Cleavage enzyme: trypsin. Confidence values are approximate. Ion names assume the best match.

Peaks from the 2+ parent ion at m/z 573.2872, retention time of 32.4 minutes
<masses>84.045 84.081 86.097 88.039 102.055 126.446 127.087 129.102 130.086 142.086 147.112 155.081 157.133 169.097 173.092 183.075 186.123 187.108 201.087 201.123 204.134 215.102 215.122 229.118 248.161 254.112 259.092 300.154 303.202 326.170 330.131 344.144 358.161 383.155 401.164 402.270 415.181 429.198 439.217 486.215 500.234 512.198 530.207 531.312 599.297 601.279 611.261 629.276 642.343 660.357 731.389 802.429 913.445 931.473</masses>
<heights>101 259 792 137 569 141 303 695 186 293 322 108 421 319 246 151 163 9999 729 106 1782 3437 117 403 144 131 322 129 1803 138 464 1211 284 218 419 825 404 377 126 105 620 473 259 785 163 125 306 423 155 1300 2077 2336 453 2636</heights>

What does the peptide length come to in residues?
Its length is 11 residues.

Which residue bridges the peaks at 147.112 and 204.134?
Delta = 57.022; match: glycine (G) (residue mass 57.021).

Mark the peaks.
y1 +K at 147.112; y2 +G at 204.134; y3 +V at 303.202; y4 +V at 402.270; y5 +E at 531.312; y6 +E at 660.357; y7 +A at 731.389; y8 +A at 802.429; y9 +E at 931.473; b2 +DV at 215.102; b3 +E at 344.144; b4 +A at 415.181; b5 +A at 486.215; y1-H2O at 129.102; y1-NH3 at 130.086; y2-H2O at 186.123; y6-H2O at 642.343; a1 at 88.039; a2 at 187.108; internal EA-CO at 173.092; internal EA-H2O at 183.075; internal EA at 201.087; internal VE-CO at 201.123; internal VE at 229.118; internal EE at 259.092; internal VEA at 300.154; internal AEE at 330.131; internal EEV at 358.161; internal EAAE at 401.164; internal AEEV at 429.198; imm(E-H2O) at 84.045; imm(K-NH3) at 84.081; imm(E) at 102.055

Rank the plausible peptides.
DVEAAEEVVGK (prob. 0.99)

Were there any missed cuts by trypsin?
No site was missed.

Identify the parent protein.
Ubiquitin-like domain-containing protein (SMACR_02336, A0A8S8ZYD1), residues 251 to 261.

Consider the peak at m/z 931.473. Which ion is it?
The peak at m/z 931.473 comes from y9, that is, the last 9 residues (EAAEEVVGK), charge 1+.